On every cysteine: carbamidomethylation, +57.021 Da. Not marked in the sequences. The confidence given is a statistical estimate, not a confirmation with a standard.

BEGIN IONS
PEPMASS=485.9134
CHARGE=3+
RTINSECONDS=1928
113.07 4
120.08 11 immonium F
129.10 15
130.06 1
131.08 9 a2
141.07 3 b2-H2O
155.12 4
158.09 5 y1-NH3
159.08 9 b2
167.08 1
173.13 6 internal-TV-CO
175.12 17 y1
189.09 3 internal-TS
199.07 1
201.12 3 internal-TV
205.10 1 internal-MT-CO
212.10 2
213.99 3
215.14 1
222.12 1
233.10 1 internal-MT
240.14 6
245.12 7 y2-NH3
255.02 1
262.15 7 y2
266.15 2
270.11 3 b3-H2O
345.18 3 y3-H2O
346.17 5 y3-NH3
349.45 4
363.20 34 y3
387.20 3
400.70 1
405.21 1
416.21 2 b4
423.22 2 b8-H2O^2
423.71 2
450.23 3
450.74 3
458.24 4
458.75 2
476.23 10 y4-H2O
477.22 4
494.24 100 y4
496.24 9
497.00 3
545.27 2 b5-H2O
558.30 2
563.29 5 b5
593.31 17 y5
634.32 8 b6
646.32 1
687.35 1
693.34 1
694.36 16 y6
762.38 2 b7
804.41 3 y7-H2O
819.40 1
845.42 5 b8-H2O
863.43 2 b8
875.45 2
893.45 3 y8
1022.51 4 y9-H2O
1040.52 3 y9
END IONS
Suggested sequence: ASEKFAQTVMTSR, 0.99
Molecular formula: C61H102N18O21S; Calculated mass: 1454.7188 Da; Error: -0.3 ppm; Intensity explained: 77%; Source protein: Interleukin-1 receptor-associated kinase 4 (IRAK4, Q9NWZ3); Neutral mass: 1454.718 Da

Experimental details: Source organism: Homo sapiens. Proteins were proteolysed with trypsin. Fragment ions were generated by HCD.